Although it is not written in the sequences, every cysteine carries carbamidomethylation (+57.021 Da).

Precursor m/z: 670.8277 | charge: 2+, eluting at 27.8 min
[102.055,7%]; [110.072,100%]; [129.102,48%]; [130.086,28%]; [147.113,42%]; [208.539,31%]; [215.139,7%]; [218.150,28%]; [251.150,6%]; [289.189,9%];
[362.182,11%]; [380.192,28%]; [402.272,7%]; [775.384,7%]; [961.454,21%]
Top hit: ELHWDEEIAAK [high]
Mods: none
Elemental formula: C60H89N15O20
Matched intensity: 86%
Backbone bonds with an ion: 6 of 10
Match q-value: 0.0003
Precursor neutral mass: 1339.641 Da
Order not fixed by the main ion series: E1-H3, D5-E7
Peak annotations:
[102.055,7%] [a1]; [110.072,100%] [imm. H]; [129.102,48%] [y1-H2O]; [130.086,28%] [y1-NH3]; [147.113,42%] [y1]; [208.539,31%] [n/a]; [215.139,7%] [a2]; [218.150,28%] [y2]; [251.150,6%] [int LH]; [289.189,9%] [y3];
[362.182,11%] [b3-H2O]; [380.192,28%] [b3]; [402.272,7%] [y4]; [775.384,7%] [y7]; [961.454,21%] [n/a]

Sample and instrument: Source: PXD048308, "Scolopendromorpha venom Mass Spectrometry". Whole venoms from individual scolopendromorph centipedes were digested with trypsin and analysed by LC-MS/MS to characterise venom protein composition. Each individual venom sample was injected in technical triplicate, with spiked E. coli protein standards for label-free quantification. The sample: organism: Hemiscolopendra marginata; material: whole venom; extract: tryptic digest with spiked E. coli protein standards. The enzyme used for digestion was trypsin. MS/MS acquired on Q Exactive HF.